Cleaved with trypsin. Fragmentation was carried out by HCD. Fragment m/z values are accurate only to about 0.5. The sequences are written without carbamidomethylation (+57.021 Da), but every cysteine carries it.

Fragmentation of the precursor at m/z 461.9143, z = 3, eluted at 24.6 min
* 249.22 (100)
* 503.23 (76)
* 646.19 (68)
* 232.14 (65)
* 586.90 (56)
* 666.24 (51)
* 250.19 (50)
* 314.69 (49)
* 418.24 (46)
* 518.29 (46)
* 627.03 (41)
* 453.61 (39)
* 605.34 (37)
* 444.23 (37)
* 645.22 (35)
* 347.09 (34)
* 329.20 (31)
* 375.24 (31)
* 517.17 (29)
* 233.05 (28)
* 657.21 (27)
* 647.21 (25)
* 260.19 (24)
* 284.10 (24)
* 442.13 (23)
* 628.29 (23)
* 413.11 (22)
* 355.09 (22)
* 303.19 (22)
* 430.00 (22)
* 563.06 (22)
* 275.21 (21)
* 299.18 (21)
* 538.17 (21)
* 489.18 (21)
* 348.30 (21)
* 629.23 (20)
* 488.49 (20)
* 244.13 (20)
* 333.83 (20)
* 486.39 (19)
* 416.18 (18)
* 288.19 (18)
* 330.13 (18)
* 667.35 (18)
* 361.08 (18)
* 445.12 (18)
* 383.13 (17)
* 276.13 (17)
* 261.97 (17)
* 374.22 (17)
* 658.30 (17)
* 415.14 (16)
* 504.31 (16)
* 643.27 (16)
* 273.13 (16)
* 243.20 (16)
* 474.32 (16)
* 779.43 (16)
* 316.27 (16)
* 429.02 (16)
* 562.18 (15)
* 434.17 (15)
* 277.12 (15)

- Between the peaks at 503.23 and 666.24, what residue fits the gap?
  The spacing comes out at 163.01. That corresponds to tyrosine (Y), residue mass 163.06.

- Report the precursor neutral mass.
  A neutral mass of 1382.721 Da follows from (m/z − 1.00728) × 3.

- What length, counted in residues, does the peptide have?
  Residues: 11.

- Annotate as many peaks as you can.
  416.18 -> y3 +LRK, 503.23 -> y4 +S, 666.24 -> y5 +Y, 333.83 -> y5(2+), 779.43 -> y6 +L, 563.06 -> y9(2+) +ESE, 627.03 -> y10(2+) +K, 418.24 -> y10(3+), 260.19 -> b2 +MK, 605.34 -> b5 +ESE, 232.14 -> a2, 361.08 -> a3, 303.19 -> y2 or b5(2+), 504.31 -> y4 iso1, 667.35 -> y5 iso1

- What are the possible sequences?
  - MKESELYSLRK | 99%

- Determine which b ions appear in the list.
  b2 and b5.

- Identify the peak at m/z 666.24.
  m/z 666.24 represents y5, namely the last 5 residues (YSLRK), charge 1+.

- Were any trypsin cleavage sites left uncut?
  Uncut after K2 and R10; total 2.